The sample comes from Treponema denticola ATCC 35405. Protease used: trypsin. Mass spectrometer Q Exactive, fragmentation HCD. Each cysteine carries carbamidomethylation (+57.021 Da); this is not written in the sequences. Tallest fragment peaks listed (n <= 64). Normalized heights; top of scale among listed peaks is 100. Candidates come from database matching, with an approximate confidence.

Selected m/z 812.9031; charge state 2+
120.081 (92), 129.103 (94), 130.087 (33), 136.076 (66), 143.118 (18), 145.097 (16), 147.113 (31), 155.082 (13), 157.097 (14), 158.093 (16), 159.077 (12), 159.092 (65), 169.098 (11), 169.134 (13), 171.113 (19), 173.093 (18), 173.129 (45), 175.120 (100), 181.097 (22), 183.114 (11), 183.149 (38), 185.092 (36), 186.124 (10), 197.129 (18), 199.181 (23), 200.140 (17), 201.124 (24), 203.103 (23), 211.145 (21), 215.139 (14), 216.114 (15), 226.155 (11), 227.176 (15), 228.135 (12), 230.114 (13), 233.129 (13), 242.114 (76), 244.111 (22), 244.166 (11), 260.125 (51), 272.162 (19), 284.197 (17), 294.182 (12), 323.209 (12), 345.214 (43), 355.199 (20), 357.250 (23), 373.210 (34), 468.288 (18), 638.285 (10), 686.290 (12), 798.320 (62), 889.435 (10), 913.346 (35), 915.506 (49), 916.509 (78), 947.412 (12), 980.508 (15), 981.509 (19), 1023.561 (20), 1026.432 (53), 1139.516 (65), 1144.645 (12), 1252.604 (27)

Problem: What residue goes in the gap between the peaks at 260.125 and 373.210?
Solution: Here the gap is 113.085, a match for leucine or isoleucine (L/I) with its residue mass of 113.084.

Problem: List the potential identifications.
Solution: TTGLIILDCSNFDR (99%)

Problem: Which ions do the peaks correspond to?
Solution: y1 at 175.120, y5 at 638.285, y6 at 798.320, y7 at 913.346, y8 at 1026.432, y9 at 1139.516, y10 at 1252.604, b2 at 203.103, b3 at 260.125, b4 at 373.210, y1-NH3 at 158.093, b2-H2O at 185.092, b3-H2O at 242.114, b4-H2O at 355.199, b5-H2O at 468.288, a4 at 345.214, TGL internal at 272.162, GLI internal at 284.197, F immonium at 120.081

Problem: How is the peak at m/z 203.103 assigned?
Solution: The peak at m/z 203.103 comes from b2, that is, the first 2 residues (TT), charge 1+.

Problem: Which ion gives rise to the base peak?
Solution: m/z 175.120 is labelled y1, which refers to the last residue (R), charge 1+.